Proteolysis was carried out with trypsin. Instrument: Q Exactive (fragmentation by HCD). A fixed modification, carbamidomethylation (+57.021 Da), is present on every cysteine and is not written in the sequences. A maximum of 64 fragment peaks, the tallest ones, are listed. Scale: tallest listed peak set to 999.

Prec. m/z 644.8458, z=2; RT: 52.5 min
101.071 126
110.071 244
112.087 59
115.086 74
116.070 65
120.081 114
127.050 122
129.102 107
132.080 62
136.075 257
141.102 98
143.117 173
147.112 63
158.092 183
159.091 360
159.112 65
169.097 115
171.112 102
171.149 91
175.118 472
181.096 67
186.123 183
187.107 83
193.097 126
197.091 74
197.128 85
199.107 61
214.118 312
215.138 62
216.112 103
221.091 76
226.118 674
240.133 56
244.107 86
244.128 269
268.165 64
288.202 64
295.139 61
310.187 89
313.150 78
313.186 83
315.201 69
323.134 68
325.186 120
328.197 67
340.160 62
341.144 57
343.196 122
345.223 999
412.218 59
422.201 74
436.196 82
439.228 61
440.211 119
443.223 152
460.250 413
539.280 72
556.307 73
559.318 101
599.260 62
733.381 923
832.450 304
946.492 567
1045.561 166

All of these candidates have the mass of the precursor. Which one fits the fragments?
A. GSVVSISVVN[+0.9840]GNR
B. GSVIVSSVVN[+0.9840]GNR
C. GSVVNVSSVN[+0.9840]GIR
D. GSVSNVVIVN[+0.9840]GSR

The answer is GSVVNVSSVN[+0.9840]GIR, option C. b and y ion matches: 5 for A, 3 for B, 12 for C and 3 for D.

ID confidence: very strong, 99%
Annotation:
112.09 → immonium R-NH3
127.05 → b2-H2O
143.12 → int. GI-CO
158.09 → y1-NH3
159.11 → int. SV-CO
169.10 → int. SV-H2O
171.11 → int. GI
175.12 → y1
186.12 → int. VN-CO
187.11 → int. SV
214.12 → int. VN
226.12 → b3-H2O
244.13 → b3
288.20 → y2
313.19 → int. VVN
315.20 → a4
325.19 → b4-H2O
328.20 → y3-NH3
343.20 → b4
345.22 → y3
439.23 → b5-H2O
440.21 → b5-NH3
443.22 → y4-NH3
460.25 → y4
539.28 → b6-NH3
556.31 → b6
559.32 → y5
733.38 → y7
832.45 → y8
946.49 → y9
1045.56 → y10